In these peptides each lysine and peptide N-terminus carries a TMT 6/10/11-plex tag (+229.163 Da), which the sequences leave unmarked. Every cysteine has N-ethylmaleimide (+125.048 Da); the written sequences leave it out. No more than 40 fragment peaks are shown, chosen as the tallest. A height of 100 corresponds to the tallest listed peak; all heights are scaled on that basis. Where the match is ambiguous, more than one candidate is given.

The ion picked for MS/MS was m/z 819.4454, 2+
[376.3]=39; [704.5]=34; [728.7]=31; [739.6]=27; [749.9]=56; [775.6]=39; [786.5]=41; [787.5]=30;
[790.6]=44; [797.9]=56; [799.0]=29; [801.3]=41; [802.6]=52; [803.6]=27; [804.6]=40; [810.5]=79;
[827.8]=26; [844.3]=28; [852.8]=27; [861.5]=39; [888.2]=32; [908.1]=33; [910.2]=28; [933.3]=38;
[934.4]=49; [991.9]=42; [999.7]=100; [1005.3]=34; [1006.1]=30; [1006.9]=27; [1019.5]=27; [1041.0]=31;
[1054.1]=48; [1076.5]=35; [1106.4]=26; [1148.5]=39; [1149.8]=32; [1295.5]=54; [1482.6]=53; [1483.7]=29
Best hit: IFCSEAAWK (99%)
Chemical formula: C71[13C]8H118N14[15N]2O19S | Bond coverage: 6 of 8 | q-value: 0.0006 | Protein match: Very long-chain specific acyl-CoA dehydrogenase, mitochondrial (Acadvl, P50544) | Location: 421-429 | Protein's organism: Mus musculus | Measured neutral mass: 1636.876 Da | Residues the ladder does not order: C3-E5
Peaks accounted for: 810.5 [precursor-H2O 2+]; 1295.5 [y8]; 934.4 [b5]; 376.3 [y1]; 1148.5 [y7]; 1076.5 [b7]; 704.5 [y4]; 1005.3 [b6]

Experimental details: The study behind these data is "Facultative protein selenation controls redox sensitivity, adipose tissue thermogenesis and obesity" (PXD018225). Sample origin: Mus musculus. Proteins were subjected to digestion with trypsin. These are CID spectra acquired on LTQ Orbitrap Velos. Expect fragment mass errors of up to 0.5 m/z.